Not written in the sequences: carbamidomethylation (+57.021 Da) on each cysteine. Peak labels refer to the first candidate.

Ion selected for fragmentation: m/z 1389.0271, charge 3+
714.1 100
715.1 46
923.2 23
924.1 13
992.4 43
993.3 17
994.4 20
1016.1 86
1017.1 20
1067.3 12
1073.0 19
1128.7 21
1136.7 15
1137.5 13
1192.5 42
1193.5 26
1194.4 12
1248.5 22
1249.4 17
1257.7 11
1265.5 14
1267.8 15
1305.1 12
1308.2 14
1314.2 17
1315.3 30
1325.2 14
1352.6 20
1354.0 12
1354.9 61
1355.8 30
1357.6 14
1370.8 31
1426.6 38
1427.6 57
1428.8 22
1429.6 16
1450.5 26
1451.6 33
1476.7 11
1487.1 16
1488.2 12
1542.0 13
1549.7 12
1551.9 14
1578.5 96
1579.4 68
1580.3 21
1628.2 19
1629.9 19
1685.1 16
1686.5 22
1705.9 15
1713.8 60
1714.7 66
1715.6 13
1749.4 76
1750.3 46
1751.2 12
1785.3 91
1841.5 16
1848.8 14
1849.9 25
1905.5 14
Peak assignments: 1427.6 y12; 1073.0 y19²⁺; 1257.7 y22²⁺ +LQQ; 1314.2 y23²⁺ +L; 1450.5 y26²⁺ +SGE; 1578.5 y29²⁺ +GQA; 1628.2 y30²⁺ +V; 1685.1 y31²⁺ +N; 1713.8 y32²⁺ +G; 1749.4 y33²⁺ +A; 1785.3 y34²⁺ +A; 1848.8 y35²⁺ +Q; 1905.5 y36²⁺ +L; 1265.5 b13; 1352.6 b14 +S; 1487.1 b29²⁺; 1428.8 y12 13C
Best hit: QNLLQAAGNVGQASGELLQQIGESDTDPHFQDVLMQ[Deamidated]LAK
Match confidence: outside chance, 30%
Other contenders: QNLLQAAGNVGQASGELLQQIGESDTDPHFQ[Deamidated]DVLMQLAK - outside chance, 20%; QNLLQAAGNVGQASGELLQ[Deamidated]QIGESDTDPHFQDVLMQLAK - outside chance, 15%; QNLLQAAGNVGQASGELLQQ[Deamidated]IGESDTDPHFQDVLMQLAK - outside chance, 10%
Measured neutral mass: 4164.059 Da

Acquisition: Enzymatic digestion was performed using trypsin. The spectra were recorded with CID fragmentation. The fragment scans are low resolution (about ±0.5 m/z).